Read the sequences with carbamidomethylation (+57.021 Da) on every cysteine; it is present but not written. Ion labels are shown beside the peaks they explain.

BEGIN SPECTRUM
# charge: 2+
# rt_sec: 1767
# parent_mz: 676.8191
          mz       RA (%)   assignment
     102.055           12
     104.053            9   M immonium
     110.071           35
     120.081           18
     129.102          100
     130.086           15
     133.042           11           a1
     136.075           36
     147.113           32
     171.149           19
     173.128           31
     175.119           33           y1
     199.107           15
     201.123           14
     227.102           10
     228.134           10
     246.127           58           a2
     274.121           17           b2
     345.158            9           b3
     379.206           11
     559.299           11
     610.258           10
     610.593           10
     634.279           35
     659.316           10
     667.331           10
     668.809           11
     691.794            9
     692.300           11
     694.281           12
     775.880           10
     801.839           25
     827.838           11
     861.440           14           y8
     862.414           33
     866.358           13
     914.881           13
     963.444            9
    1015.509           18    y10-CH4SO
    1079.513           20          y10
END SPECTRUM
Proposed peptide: CIAM(+15.99)NSTDGLVR (90%)
Molecular formula: C53H93N17O20S2
Monoisotopic mass: 1351.6224 Da
Precursor error: +0.9 ppm
Explained intensity: 24%
Bonds covered: 4 of 11

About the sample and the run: Digest: trypsin.